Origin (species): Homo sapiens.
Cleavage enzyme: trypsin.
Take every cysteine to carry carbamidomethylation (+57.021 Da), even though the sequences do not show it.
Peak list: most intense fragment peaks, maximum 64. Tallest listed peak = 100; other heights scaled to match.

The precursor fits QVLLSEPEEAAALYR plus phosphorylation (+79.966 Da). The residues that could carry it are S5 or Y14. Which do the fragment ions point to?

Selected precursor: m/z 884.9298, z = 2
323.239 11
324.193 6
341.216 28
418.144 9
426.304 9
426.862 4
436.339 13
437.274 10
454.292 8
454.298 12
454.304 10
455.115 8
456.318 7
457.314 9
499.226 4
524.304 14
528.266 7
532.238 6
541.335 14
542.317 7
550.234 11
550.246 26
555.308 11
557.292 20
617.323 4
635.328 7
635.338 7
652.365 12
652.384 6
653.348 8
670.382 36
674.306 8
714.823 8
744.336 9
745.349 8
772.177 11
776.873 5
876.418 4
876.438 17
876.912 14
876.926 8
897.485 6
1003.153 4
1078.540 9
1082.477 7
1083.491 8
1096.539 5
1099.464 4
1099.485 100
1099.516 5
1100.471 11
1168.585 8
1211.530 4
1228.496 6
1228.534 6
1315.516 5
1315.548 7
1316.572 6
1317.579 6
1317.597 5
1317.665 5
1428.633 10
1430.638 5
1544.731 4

Evidence: y9²⁺ at 550.246, b6 at 670.382 and y9 at 1099.485. Fits Y14. Does not fit S5. With the modification at Y14, the peptide reads QVLLSEPEEAAALY[Phospho]R.

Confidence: 0.99
Assignments:
418.144,y2
744.336,y6
1099.485,y9
550.246,y9²⁺
1228.534,y10
1315.548,y11
1428.633,y12
714.823,y12²⁺
341.216,b3
454.304,b4
541.335,b5
670.382,b6
1096.539,b10
1082.477,y9-NH3
324.193,b3-NH3
437.274,b4-NH3
524.304,b5-NH3
652.365,b6-H2O
653.348,b6-NH3
1078.540,b10-H2O
426.304,a4
876.418,prec-NH3²⁺
876.926,prec-NH3²⁺+i